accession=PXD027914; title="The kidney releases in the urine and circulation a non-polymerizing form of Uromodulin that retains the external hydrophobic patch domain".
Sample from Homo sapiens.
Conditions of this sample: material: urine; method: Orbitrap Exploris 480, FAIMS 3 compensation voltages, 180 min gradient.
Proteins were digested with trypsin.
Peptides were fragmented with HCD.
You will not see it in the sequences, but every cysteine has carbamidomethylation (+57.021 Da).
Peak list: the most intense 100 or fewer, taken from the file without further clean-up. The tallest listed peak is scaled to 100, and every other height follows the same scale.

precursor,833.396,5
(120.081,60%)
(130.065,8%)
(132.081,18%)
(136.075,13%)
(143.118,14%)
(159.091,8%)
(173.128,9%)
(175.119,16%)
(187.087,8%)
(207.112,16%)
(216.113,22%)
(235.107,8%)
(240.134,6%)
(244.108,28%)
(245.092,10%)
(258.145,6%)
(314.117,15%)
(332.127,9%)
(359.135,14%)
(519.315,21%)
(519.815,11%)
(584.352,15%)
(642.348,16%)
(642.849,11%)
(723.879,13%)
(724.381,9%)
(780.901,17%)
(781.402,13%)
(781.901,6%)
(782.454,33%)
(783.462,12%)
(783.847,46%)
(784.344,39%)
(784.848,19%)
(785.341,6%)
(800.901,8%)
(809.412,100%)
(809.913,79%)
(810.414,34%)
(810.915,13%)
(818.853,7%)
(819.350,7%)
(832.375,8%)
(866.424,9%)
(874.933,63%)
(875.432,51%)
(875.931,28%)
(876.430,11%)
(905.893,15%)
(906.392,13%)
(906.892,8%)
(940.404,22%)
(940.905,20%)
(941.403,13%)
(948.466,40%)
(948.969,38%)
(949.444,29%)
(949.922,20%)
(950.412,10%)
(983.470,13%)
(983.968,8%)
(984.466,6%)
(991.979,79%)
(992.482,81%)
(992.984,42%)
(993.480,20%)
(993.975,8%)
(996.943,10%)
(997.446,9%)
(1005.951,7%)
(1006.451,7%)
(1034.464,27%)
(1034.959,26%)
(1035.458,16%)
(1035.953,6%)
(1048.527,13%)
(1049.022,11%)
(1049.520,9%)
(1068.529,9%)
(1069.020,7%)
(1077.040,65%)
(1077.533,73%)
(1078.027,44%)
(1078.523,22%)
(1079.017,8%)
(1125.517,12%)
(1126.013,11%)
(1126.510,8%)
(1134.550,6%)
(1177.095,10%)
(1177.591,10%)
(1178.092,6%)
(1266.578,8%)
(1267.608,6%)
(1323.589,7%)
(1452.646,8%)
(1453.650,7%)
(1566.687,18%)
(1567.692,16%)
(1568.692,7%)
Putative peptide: GWN[+0.9840]FTGAHSGHLWNPM[+15.9949]SIGISFMGNYMDRVPTPQAIR (prob. 90%) / GWN[+0.9840]FTGAHSGHLWNP[+15.9949]MSIGISFMGNYMDRVPTPQAIR (prob. 5%)
These differ only in where the modification sits.
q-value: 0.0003 | Protein match: Peptidoglycan recognition protein 1 (PGLYRP1, O75594) | Location: 110-146 | Taxon: Homo sapiens | Residues the ladder does not order: G1-W2, F4-W13, P15-M16, S17-I18, M27-D28, R29-V30, P31-T32, P33-I36
Annotation, assuming the first: y14^2 = 809.41 | y17^2 iso1 = 992.48 | y17^2 = 991.98 | y14^2 iso1 = 809.91 | y19^2 iso1 = 1077.53 | y19^2 = 1077.04 | y15^2 = 874.93 | F immonium = 120.08 | y15^2 iso1 = 875.43 | b14^2 = 783.85 | y19^2 iso2 = 1078.03 | y17^2 iso2 = 992.98 | y16^2 = 948.47 | b14^2 iso1 = 784.34 | y16^2 iso1 = 948.97 | y14^2 iso2 = 810.41 | y7 = 782.45 | y15^2 iso2 = 875.93 | b2 = 244.11 | b19^2 = 1034.46 | b19^2 iso1 = 1034.96 | a2 = 216.11 | y19^2 iso3 = 1078.52 | b17-18^2 = 940.40 | y9^2 = 519.32 | y17^2 iso3 = 993.48 | b17-18^2 iso1 = 940.91 | b14^2 iso2 = 784.85 | b14 = 1566.69 | y13^2 = 780.90 | b19^2 iso2 = 1035.46 | y1 = 175.12 | y11^2 = 642.35 | b14 iso1 = 1567.69 | int SF-28 = 207.11 | y5 = 584.35 | int PM[+15.9949]S-18 = 314.12 | b16^2 = 905.89 | b3 = 359.14 | b17-18^2 iso2 = 941.40 | y18^2 = 1048.53 | Y immonium = 136.08 | b16^2 iso1 = 906.39 | y13^2 iso1 = 781.40 | y14^2 iso3 = 810.92 | y12^2 = 723.88 | y17-17^2 = 983.47 | b21-18^2 = 1125.52 | y7 iso1 = 783.46 | y18^2 iso1 = 1049.02 | b21-18^2 iso1 = 1126.01 | y9^2 iso1 = 519.82 | y15^2 iso3 = 876.43 | y11^2 iso1 = 642.85 | b18-18^2 = 996.94 | y21^2 = 1177.10 | y21^2 iso1 = 1177.59 | y18^2 iso2 = 1049.52 | b18-18^2 iso1 = 997.45 | y12^2 iso1 = 724.38 | y23^3 = 866.42 | int PM[+15.9949]S = 332.13 | y19-17^2 = 1068.53 | b21-18^2 iso2 = 1126.51 | y14-17^2 = 800.90 | y17-17^2 iso1 = 983.97 | b13 = 1452.65 | int SF = 235.11 | b16^2 iso2 = 906.89 | W immonium = 159.09 | b18^2 = 1005.95 | b13 iso1 = 1453.65 | b14 iso2 = 1568.69 | b18^2 iso1 = 1006.45 | y21^2 iso2 = 1178.09 | int SIG = 258.15 | int SIG-18 = 240.13 | y13^2 iso2 = 781.90 | b19^2 iso3 = 1035.95 | y17-17^2 iso2 = 984.47